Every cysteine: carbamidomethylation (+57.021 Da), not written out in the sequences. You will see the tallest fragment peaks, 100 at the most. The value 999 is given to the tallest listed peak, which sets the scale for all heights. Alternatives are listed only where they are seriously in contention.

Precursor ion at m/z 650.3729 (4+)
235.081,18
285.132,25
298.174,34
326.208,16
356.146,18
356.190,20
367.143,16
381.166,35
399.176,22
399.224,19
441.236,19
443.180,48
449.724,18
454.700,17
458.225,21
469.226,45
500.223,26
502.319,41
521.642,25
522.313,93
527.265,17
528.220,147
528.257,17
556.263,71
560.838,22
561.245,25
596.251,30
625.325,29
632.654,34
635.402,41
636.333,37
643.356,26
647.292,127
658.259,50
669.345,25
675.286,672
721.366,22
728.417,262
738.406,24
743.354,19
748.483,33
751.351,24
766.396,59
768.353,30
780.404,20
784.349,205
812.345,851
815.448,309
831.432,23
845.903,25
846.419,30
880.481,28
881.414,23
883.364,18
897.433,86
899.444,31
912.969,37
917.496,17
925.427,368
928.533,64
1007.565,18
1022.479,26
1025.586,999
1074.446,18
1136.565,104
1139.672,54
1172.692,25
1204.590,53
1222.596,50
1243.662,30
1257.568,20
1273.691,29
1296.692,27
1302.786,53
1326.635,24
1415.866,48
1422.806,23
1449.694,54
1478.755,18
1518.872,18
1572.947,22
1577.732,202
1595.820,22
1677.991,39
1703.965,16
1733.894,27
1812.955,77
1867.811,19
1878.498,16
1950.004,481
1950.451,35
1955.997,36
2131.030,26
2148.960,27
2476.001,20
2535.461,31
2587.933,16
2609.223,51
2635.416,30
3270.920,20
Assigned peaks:
ion	m/z
b14+++	521.64
y4	522.31
y5	635.40
y6	748.48
b17-NH3++	917.50
b11-NH3	1172.69
y11	1296.69
b12	1302.79
b13	1415.87
Best hit: HTGIKIVQQIAILM(ox)GCAILPHLR (0.90)
Formula: C116H200N34O29S2 | Theoretical neutral mass: 2597.4662 Da | Precursor error: -1.4 ppm | Explained intensity: 5% | Backbone bonds with an ion: 6 of 22 | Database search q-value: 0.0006 | Organism: Mus musculus | Measured neutral mass: 2597.462 Da | Order not shown by the fragments: H1-I12, G15-A17, P20-R23

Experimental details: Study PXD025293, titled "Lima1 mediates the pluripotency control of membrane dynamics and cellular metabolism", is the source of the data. The sample derives from Mus musculus. Sample details: treatment: proximity-dependent biotinylation of Lima1 interactors; extract: anti-biotin antibody enrichment of biotinylated peptides. Digestion: trypsin. Acquired on timsTOF Pro. Fragment m/z values are singly charged equivalents where a charge could be assigned, and as recorded otherwise.